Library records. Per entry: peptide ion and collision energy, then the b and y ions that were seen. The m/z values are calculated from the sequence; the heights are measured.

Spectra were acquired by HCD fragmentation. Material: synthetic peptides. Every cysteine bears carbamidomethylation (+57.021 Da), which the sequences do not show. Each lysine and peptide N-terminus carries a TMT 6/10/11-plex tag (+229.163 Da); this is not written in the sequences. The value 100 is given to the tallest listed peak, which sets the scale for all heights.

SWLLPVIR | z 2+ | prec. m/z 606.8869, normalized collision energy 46
175.119 80 y1
288.203 10 y2
317.202 41 b1
387.271 2 y3
484.324 29 y4
503.282 69 b2
597.408 9 y5
616.366 100 b3
710.492 8 y6
729.450 58 b4
826.502 4 b5
896.572 7 y7
925.571 3 b6

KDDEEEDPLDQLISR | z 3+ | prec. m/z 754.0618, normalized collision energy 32
175.119 6 y1
262.151 3 y2
294.218 2 b1++
351.731 17 b2++
375.235 2 y3
409.245 38 b3++
471.274 4 y8++
473.766 7 b4++
488.319 2 y4
538.287 12 b5++
602.809 13 b6++
616.378 24 y5
660.322 100 b7++
708.848 5 b8++
731.405 6 y6
765.390 5 b9++
817.482 1 b3
822.904 24 b10++
844.489 2 y7
886.933 9 b11++
941.541 39 y8
943.475 4 b12++
1043.533 3 b14++
1056.568 3 y9
1185.611 2 y10
1314.654 2 y11
1319.637 3 b7
1443.696 4 y12
1558.723 2 y13

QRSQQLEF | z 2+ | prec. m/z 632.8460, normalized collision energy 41
166.086 45 y1
358.229 19 b1
365.214 28 b4++
429.243 100 b5++
485.785 23 b6++
514.330 9 b2
550.307 51 b7++
601.362 38 b3
729.421 32 b4
857.479 44 b5
970.563 11 b6

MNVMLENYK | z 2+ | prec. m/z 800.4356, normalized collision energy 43
361.211 50 b1
376.276 40 y1
475.254 100 b2
539.339 21 y2
574.322 60 b3
653.382 22 y3
705.363 58 b4
782.425 14 y4
818.447 20 b5
895.509 12 y5
947.489 17 b6
1026.549 6 y6
1061.532 9 b7
1239.661 3 y8

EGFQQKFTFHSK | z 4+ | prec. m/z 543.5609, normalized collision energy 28
300.687 60 y3++
376.276 20 y1
463.308 100 y2
570.312 40 b10+++
588.843 40 b6++
600.367 40 y3
712.901 20 b8++
786.435 40 b9++

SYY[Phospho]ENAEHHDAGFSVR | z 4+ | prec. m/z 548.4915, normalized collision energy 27
175.119 11 y1
181.113 2 y3++
254.648 9 y4++
274.187 6 y2
283.158 2 y5++
317.202 10 b1
342.502 2 y9+++
361.219 50 y3
409.195 12 y11+++
444.720 15 y8++
447.209 23 y12+++
480.266 100 b2
480.864 3 b9+++
490.224 7 y13+++
508.288 19 y4
513.249 40 y9++
542.886 45 b11+++
561.893 28 b12+++
565.309 69 y5
571.234 5 y14+++
577.771 43 y10++
613.289 86 y11++
636.346 26 y6
652.263 5 b8++
670.311 64 y12++
720.793 6 b9++
723.295 54 b3
734.832 23 y13++
751.373 9 y7
778.306 5 b10++
842.336 16 b12++
852.338 30 b4
856.347 4 y14++
888.432 11 y8
966.381 9 b5

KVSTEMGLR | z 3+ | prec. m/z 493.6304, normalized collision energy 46
175.119 100 y1
288.203 5 y2
294.218 14 b1++
343.752 8 b2++
345.224 8 y3
387.268 20 b3++
437.792 20 b4++
476.265 36 y4
502.313 64 b5++
567.833 13 b6++
587.428 7 b1
596.344 8 b7++
605.308 7 y5
686.497 2 b2
706.355 7 y6
773.529 2 b3
793.387 15 y7
892.456 13 y8
1003.619 7 b5

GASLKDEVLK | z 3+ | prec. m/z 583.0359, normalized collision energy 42
287.192 28 b1
358.229 29 b2
376.276 100 y1
445.261 37 b3
458.305 14 b5++
489.360 52 y2
515.818 89 b6++
558.345 18 b4
580.340 65 b7++
588.428 25 y3
595.381 11 y6++
629.874 29 b8++
651.924 6 y7++
686.416 18 b9++
695.440 20 y8++
717.471 34 y4
730.958 6 y9++
832.498 20 y5
915.603 2 b5
1030.630 5 b6
1159.672 5 b7
1189.756 2 y6
1258.741 3 b8
1371.825 1 b9
1389.872 1 y8

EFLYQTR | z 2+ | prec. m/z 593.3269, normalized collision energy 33
175.119 67 y1
276.167 11 y2
359.213 47 b1
404.225 6 y3
506.281 41 b2
567.289 21 y4
619.365 100 b3
680.373 19 y5
782.429 59 b4
827.441 44 y6
910.487 39 b5
1011.535 14 b6

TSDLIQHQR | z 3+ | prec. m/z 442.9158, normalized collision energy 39
175.119 22 y1
220.622 7 y3++
284.651 1 y4++
303.178 19 y2
341.193 2 y5++
418.250 5 b2
440.236 36 y3
533.277 100 b3
568.295 48 y4
646.361 40 b4
681.379 12 y5
759.445 6 b5
794.463 1 y6
887.504 2 b6

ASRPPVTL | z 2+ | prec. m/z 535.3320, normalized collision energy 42
132.102 12 y1
233.150 41 y2
301.207 31 b1
321.200 6 b4++
369.727 9 b5++
388.239 16 b2
419.261 12 b6++
429.271 12 y4
469.785 12 b7++
526.324 100 y5
544.340 12 b3
682.425 3 y6
738.446 3 b5
769.457 12 y7